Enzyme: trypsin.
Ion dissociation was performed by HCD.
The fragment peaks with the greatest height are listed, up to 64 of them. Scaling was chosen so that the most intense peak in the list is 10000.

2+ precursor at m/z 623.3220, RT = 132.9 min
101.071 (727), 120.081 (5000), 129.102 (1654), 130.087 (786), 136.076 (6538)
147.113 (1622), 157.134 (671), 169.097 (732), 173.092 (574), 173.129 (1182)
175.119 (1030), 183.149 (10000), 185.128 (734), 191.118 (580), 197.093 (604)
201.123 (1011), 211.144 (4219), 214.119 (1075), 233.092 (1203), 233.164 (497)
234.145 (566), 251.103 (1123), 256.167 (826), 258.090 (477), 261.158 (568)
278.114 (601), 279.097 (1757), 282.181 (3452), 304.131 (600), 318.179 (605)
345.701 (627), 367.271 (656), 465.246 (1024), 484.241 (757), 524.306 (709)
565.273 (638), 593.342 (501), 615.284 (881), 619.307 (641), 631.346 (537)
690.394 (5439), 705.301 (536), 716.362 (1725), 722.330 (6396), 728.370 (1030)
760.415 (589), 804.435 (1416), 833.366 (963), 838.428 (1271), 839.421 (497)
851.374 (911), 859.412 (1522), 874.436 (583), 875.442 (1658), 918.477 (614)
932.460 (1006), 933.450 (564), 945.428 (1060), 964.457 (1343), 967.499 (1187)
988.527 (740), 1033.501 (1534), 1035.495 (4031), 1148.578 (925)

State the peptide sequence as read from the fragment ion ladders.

Precursor m/z 623.3220 at 2+ works out to 1244.629 Da neutral mass.

Take water plus a proton (19.018) as the start and read the y series from the C-terminus:
y1 147.113: +128.095 = K
y2 261.158: +114.045 = N
y3 318.179: +57.021 = G
y4 465.246: +147.067 = F
y6 722.330: +257.084 = perhaps C(+57.02) + P, or E + Q (order unknown)
y7 851.374: +129.044 = E
y8 964.457: +113.083 = L/I
y9 1035.495: +71.038 = A
y10 1148.578: +113.083 = L/I
MH+ exceeds the last y ion by 97.06, corresponding to P

b ions: N-terminus first, starting mass one proton (1.007):
b2 211.144: +210.137 = perhaps L/I + P (order unknown)
b3 282.181: +71.037 = A
b5 524.306: +242.125 = perhaps E + L/I, or K + N (order unknown)

Sequence with mass gaps: PLALE[gap 257.084]FGNK. L stands for leucine or isoleucine, which have the same mass.

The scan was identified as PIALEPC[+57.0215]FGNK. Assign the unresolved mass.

257.084: PC[+57.0215], 257.083 by calculation
Calculated mass 1244.622 Da; observed 1244.629 Da.

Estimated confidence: firm
Matched peaks:
ion	m/z
a2	183.149
y6	722.330
imm F	120.081
b2	211.144
y9	1035.495
b3	282.181
y1-H2O	129.102
y1	147.113
y8	964.457
y4	465.246
y7-H2O	833.366
y10	1148.578
y7	851.374
y1-NH3	130.087
internal IA	185.128
b5	524.306
internal IA-CO	157.134
y3	318.179
y2	261.158
y6-NH3	705.301
internal PC[+57.0215]	258.090